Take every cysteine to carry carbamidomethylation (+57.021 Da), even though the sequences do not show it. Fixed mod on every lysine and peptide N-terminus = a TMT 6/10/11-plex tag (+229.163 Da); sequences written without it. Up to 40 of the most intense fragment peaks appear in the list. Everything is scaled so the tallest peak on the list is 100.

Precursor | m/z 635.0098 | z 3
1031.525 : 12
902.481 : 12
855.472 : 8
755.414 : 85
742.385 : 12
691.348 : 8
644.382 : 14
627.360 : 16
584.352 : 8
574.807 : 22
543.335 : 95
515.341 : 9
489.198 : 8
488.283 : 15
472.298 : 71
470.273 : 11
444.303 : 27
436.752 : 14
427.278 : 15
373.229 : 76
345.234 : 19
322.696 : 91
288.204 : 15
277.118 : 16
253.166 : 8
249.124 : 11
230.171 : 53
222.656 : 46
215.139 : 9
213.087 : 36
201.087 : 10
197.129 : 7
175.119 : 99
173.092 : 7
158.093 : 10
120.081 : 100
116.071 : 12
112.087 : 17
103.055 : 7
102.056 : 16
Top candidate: E(+14.02)VAPDFELDAELRR - very likely, 90%
Precursor error: +1.4 ppm; Intensity explained: 92%; Protein's organism: Mus musculus; Measured neutral mass: 1902.008 Da; Residues whose order the peaks leave open: P4-D5, L8-D9, A10-E11, L12-R13
Fragment assignments: 120.08 F immonium, 175.12 y1, 543.34 b3, 322.70 y5²⁺, 755.41 b5, 373.23 b1, 472.30 b2, 230.17 cleaved tag, 222.66 y3²⁺, 213.09 PD internal, 444.30 y3, 574.81 y9²⁺, 345.23 a1, 112.09 R-NH3 immonium, 102.06 E immonium, 627.36 y5-NH3, 277.12 FE internal, 427.28 y3-NH3, 644.38 y5, 436.75 y7²⁺, 1031.53 b7, 742.39 y6-NH3, 902.48 b6, 470.27 AELR internal, 249.12 FE-CO internal, 201.09 AE internal, 158.09 y1-NH3, 515.34 a3, 855.47 y7-NH3, 489.20 PDFE internal, 173.09 AE-CO internal

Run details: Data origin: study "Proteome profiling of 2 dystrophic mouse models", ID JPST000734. The sample comes from Mus musculus. Recorded for this sample: strain: C57BL/6 background; material: tibialis anterior muscle; health: mixed: healthy and Duchenne muscular dystrophy models; time: 80 weeks of age; multiplexed genotypes: wild type, mdx, mdx52 (3 mice each); fraction: IEF fraction 38. Digestion was done with trypsin. Peptides were fragmented with HCD and the spectra were recorded on Q Exactive.